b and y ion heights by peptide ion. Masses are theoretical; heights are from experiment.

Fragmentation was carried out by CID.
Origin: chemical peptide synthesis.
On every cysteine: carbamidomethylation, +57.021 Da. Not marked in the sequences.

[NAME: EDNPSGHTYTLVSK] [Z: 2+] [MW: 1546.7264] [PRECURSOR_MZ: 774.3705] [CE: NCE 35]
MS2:
- (234.145 5.6) y2
- (245.077 1.0) b2
- (333.213 4.5) y3
- (359.120 3.3) b3
- (446.297 4.0) y4
- (456.173 1.0) b4
- (474.761 0.5) y8(2+)
- (501.202 16.2) b9(2+)
- (503.272 2.3) y9(2+)
- (543.205 1.9) b5
- (546.788 3.2) y10(2+)
- (547.345 6.6) y5
- (595.314 36.1) y11(2+)
- (600.226 2.4) b6
- (608.267 1.1) b11(2+)
- (652.336 100.0) y12(2+)
- (701.318 1.8) b13(2+)
- (709.849 8.3) y13(2+)
- (710.408 13.7) y6
- (737.285 6.1) b7
- (811.456 12.8) y7
- (838.333 2.4) b8
- (948.515 12.6) y8
- (1001.396 2.8) b9
- (1005.536 12.2) y9
- (1092.568 6.0) y10
- (1102.444 2.6) b10
- (1189.621 15.6) y11
- (1215.528 6.7) b11
- (1303.664 1.0) y12
- (1314.596 18.1) b12
- (1401.628 5.7) b13

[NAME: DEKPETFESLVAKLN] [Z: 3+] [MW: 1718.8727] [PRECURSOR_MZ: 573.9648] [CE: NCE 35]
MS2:
- (187.090 0.8) b3(2+)
- (187.624 0.8) y3(2+)
- (223.142 0.1) y4(2+)
- (235.616 0.5) b4(2+)
- (245.077 2.8) b2
- (246.145 2.6) y2
- (272.676 0.8) y5(2+)
- (300.137 0.8) b5(2+)
- (329.218 2.0) y6(2+)
- (350.661 0.4) b6(2+)
- (373.172 10.6) b3
- (374.240 14.2) y3
- (424.195 1.7) b7(2+)
- (437.256 1.3) y8(2+)
- (445.277 34.4) y4
- (510.790 2.1) y9(2+)
- (532.233 7.7) b9(2+)
- (544.345 69.5) y5
- (561.314 1.1) y10(2+)
- (599.267 2.1) b5
- (625.835 1.5) y11(2+)
- (638.309 26.1) b11(2+)
- (657.429 8.7) y6
- (673.827 17.4) b12(2+)
- (674.361 20.9) y12(2+)
- (700.315 5.1) b6
- (737.875 40.5) b13(2+)
- (738.409 40.5) y13(2+)
- (744.461 8.0) y7
- (794.417 100.0) b14(2+)
- (847.383 6.0) b7
- (873.504 1.2) y8
- (976.426 6.1) b8
- (1020.572 0.1) y9
- (1063.458 5.2) b9
- (1121.620 0.1) y10
- (1176.542 2.3) b10
- (1275.610 1.0) b11
- (1346.647 1.6) b12
- (1347.715 1.4) y12
- (1474.742 0.1) b13
- (1475.810 0.1) y13

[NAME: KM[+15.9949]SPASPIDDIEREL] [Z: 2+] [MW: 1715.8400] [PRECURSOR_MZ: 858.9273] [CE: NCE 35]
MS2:
- (261.145 0.2) y2
- (276.138 3.8) b2
- (358.176 0.9) b7(2+)
- (363.170 4.7) b3
- (417.246 11.7) y3
- (445.217 2.8) y7(2+)
- (460.222 1.1) b4
- (472.231 8.6) b9(2+)
- (531.260 0.9) b5
- (546.288 8.8) y4
- (550.285 4.0) y9(2+)
- (586.287 2.8) b11(2+)
- (618.292 10.9) b6
- (629.320 6.9) y11(2+)
- (659.372 43.7) y5
- (677.846 19.2) y12(2+)
- (715.344 2.8) b7
- (721.362 8.3) y13(2+)
- (774.399 55.0) y6
- (793.380 100.0) b14(2+)
- (794.880 16.2) y14(2+)
- (828.428 13.8) b8
- (889.426 10.9) y7
- (943.455 30.9) b9
- (1002.510 2.7) y8
- (1058.482 19.5) b10
- (1099.563 53.9) y9
- (1171.566 2.1) b11
- (1186.595 19.7) y10
- (1257.632 6.4) y11
- (1300.609 5.8) b12
- (1354.685 42.6) y12
- (1441.717 28.2) y13
- (1456.710 1.6) b13
- (1585.753 0.7) b14
- (1588.752 5.5) y14

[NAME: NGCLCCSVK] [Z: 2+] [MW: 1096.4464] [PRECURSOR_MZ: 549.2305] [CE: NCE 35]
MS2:
- (172.072 4.4) b2
- (246.181 7.9) y2
- (247.126 0.6) y4(2+)
- (327.141 0.3) y5(2+)
- (332.102 34.8) b3
- (333.213 15.2) y3
- (383.683 1.0) y6(2+)
- (445.186 10.6) b4
- (463.698 39.3) y7(2+)
- (492.209 40.9) y8(2+)
- (493.244 42.9) y4
- (605.217 6.2) b5
- (653.275 100.0) y5
- (765.248 4.0) b6
- (766.359 83.7) y6
- (852.280 3.5) b7
- (926.389 21.2) y7
- (951.348 11.9) b8
- (983.411 1.7) y8

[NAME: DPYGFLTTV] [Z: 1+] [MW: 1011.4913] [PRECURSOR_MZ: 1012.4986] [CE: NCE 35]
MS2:
- (320.182 0.9) y3
- (376.150 2.0) b3
- (433.172 6.0) b4
- (433.266 6.0) y4
- (580.240 38.0) b5
- (580.334 38.0) y5
- (637.356 3.5) y6
- (693.324 99.9) b6
- (794.372 100.0) b7
- (800.419 6.7) y7
- (895.420 73.9) b8
- (897.472 4.0) y8

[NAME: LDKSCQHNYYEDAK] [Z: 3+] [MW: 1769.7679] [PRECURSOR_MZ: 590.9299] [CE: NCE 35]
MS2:
- (167.092 0.1) y3(2+)
- (179.110 0.1) b3(2+)
- (218.150 23.8) y2
- (229.118 1.8) b2
- (231.613 0.1) y4(2+)
- (302.642 0.1) b5(2+)
- (313.145 0.2) y5(2+)
- (333.177 2.2) y3
- (357.213 1.5) b3
- (366.671 0.1) b6(2+)
- (394.677 0.3) y6(2+)
- (435.200 3.7) b7(2+)
- (444.245 2.1) b4
- (451.698 0.8) y7(2+)
- (462.219 1.5) y4
- (520.228 2.3) y8(2+)
- (584.257 0.1) y9(2+)
- (604.276 1.0) b5
- (625.283 6.5) y5
- (655.285 7.5) b10(2+)
- (664.272 6.6) y10(2+)
- (707.788 18.9) y11(2+)
- (719.806 5.8) b11(2+)
- (732.334 2.8) b6
- (771.836 12.9) y12(2+)
- (777.320 100.0) b12(2+)
- (788.346 7.6) y6
- (812.838 8.8) b13(2+)
- (829.349 15.6) y13(2+)
- (869.393 2.5) b7
- (902.389 8.0) y7
- (983.436 0.9) b8
- (1039.448 1.1) y8
- (1146.500 1.1) b9
- (1167.506 0.3) y9
- (1309.563 0.1) b10
- (1327.537 0.2) y10
- (1414.569 0.1) y11
- (1438.606 0.1) b11

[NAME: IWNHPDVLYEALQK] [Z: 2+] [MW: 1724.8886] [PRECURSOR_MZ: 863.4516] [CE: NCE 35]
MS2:
- (275.171 1.1) y2
- (300.171 2.2) b2
- (388.255 2.1) y3
- (414.214 2.7) b3
- (459.293 7.6) y4
- (482.279 0.1) y8(2+)
- (488.256 0.4) b8(2+)
- (539.793 0.1) y9(2+)
- (551.273 13.3) b4
- (569.788 0.9) b9(2+)
- (588.319 6.0) y10(2+)
- (588.335 6.0) y5
- (634.309 3.1) b10(2+)
- (648.325 9.9) b5
- (656.848 10.3) y11(2+)
- (669.828 6.7) b11(2+)
- (713.870 19.7) y12(2+)
- (726.370 1.7) b12(2+)
- (751.398 7.5) y6
- (763.352 6.5) b6
- (790.399 2.1) b13(2+)
- (806.910 8.9) y13(2+)
- (864.483 0.1) y7
- (963.551 8.0) y8
- (975.505 8.1) b8
- (1078.578 5.2) y9
- (1138.568 5.8) b9
- (1175.631 100.0) y10
- (1267.611 10.8) b10
- (1312.690 9.5) y11
- (1338.648 10.7) b11
- (1426.733 5.1) y12
- (1451.732 12.7) b12
- (1579.790 5.3) b13
- (1612.812 0.1) y13

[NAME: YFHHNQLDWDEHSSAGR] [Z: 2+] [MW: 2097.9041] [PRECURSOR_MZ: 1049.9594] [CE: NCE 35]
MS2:
- (303.178 0.8) y3
- (390.210 4.1) y4
- (448.198 16.7) b3
- (477.242 10.1) y5
- (528.238 0.2) b8(2+)
- (580.242 0.9) y10(2+)
- (585.257 9.1) b4
- (614.300 36.1) y6
- (699.300 11.7) b5
- (743.313 100.0) b11(2+)
- (743.343 100.0) y7
- (757.835 2.7) y13(2+)
- (826.364 36.4) y14(2+)
- (827.358 17.4) b6
- (858.370 18.5) y8
- (894.893 82.8) y15(2+)
- (898.874 0.1) b14(2+)
- (934.393 0.7) b15(2+)
- (940.442 16.8) b7
- (962.904 1.1) b16(2+)
- (968.428 6.5) y16(2+)
- (1044.449 16.9) y9
- (1055.469 7.7) b8
- (1159.476 32.5) y10
- (1241.549 9.2) b9
- (1272.560 17.9) y11
- (1356.576 34.8) b10
- (1400.619 10.5) y12
- (1485.618 12.2) b11
- (1514.662 37.5) y13
- (1622.677 5.7) b12
- (1651.721 22.8) y14
- (1709.709 2.1) b13
- (1788.780 0.3) y15
- (1796.741 0.6) b14
- (1867.778 1.7) b15
- (1924.800 1.7) b16

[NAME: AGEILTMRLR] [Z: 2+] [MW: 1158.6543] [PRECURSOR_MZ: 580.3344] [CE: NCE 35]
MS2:
- (175.119 8.5) y1
- (258.108 26.4) b3
- (288.203 8.8) y2
- (338.700 3.9) y5(2+)
- (371.193 15.2) b4
- (395.242 10.2) y6(2+)
- (444.304 6.0) y3
- (451.784 100.0) y7(2+)
- (484.277 5.4) b5
- (493.279 1.9) b9(2+)
- (516.305 15.8) y8(2+)
- (544.816 12.3) y9(2+)
- (575.345 4.7) y4
- (585.324 2.0) b6
- (676.392 20.4) y5
- (716.365 2.3) b7
- (789.476 12.8) y6
- (872.466 17.3) b8
- (902.560 1.6) y7
- (985.550 25.5) b9
- (1031.603 3.8) y8